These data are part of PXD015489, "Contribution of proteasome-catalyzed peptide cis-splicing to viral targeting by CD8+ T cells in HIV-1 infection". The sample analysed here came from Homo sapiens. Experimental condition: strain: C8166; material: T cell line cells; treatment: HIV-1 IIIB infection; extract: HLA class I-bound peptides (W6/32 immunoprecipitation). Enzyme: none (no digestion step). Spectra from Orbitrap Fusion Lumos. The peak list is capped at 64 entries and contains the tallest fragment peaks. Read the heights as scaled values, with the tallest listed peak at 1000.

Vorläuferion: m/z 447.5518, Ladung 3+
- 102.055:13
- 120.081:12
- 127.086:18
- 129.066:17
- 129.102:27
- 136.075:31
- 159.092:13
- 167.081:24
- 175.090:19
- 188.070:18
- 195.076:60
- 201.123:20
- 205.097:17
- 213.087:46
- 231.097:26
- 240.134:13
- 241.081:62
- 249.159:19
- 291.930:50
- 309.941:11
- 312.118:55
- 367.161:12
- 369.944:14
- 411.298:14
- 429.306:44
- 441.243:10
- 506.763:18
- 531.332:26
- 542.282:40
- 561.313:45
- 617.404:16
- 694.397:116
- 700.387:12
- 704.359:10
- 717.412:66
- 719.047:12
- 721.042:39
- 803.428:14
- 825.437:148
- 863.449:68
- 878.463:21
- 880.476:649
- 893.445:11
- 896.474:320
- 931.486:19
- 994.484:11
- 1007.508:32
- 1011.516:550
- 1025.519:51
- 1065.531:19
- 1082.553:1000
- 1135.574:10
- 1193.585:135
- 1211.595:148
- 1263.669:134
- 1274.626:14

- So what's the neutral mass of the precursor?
  Using (m/z − 1.00728) × 3, the mass is 1339.634 Da.

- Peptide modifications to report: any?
  None to report.

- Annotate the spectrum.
  205.097 = y(1) +W | 561.313 = y(4) +SIR | 717.412 = y(5) +R | 880.476 = y(6) +Y | 1011.516 = y(7) +M | 1082.553 = y(8) +A | 1211.595 = y(9) +E | 700.387 = y(5)-NH3 | 863.449 = y(6)-NH3 | 994.484 = y(7)-NH3 | 1065.531 = y(8)-NH3 | 1193.585 = y(9)-H2O | 241.081 = b(2)-H2O | 312.118 = b(3)-H2O | 102.055 = a(1) | 231.097 = a(2) | 201.123 = internal-SI | 136.075 = imm Y | 159.092 = imm W

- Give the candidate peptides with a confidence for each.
  1. EEAMYRSIRW | confident, 99%

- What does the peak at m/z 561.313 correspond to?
  The annotation at m/z 561.313 is y(4), which stands for the last 4 residues (SIRW), charge 1+.

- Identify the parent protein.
  Queuine tRNA-ribosyltransferase catalytic subunit 1 (QTRT1, Q9BXR0), residues 172 to 181.